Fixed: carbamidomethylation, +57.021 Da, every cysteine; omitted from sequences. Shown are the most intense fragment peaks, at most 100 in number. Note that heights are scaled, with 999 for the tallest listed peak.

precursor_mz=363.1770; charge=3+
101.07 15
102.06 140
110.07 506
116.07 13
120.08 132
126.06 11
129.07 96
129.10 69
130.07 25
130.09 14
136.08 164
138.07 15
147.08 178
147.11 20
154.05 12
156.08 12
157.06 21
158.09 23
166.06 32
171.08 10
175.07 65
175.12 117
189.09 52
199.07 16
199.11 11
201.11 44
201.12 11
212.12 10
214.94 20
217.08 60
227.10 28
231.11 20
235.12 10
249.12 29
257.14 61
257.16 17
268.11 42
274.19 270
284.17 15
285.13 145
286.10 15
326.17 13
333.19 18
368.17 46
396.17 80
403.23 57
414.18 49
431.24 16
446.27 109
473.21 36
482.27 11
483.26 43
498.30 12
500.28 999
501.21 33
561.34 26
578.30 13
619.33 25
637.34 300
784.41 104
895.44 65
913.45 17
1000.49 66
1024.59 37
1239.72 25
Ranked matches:
1) SSEFHPEVR (prob. 99%)
Formula: C47H70N14O16
Calculated monoisotopic mass: 1086.5094 Da
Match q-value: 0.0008
Precursor neutral mass: 1086.509 Da
Ions assigned:
- y4, 500.28
- imm H, 110.07
- y5, 637.34
- y2, 274.19
- a2, 147.08
- int. FH, 285.13
- imm E, 102.06
- imm F, 120.08
- y1, 175.12
- y6, 784.41
- int. EFH-H2O, 396.17
- y8, 1000.49
- b2, 175.07
- y7-H2O, 895.44
- int. FH-CO, 257.14
- int. SE, 217.08
- y3, 403.23
- int. SE-CO, 189.09
- int. EFH, 414.18
- y4-NH3, 483.26
- int. SEFH, 501.21
- int. PE, 227.10
- y5-H2O, 619.33
- y1-NH3, 158.09
- b2-H2O, 157.06
- y7, 913.45
- y2-NH3, 257.16
- int. SE-H2O, 199.07
- b3-H2O, 286.10
- int. PEV, 326.17
- int. PE-CO, 199.11
- y4-H2O, 482.27
- int. HP, 235.12

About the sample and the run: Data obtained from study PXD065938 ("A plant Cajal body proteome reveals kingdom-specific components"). Sampled organism(s): Nicotiana benthamiana. Experimental condition: material: leaf; extract: streptavidin-enriched biotinylated proteins; treatment: biotin labelling; method: Q Exactive HF, top7; pooled peak list. Proteins were subjected to digestion with trypsin. Where isotope peaks gave a fragment's charge, it was converted to its singly charged m/z.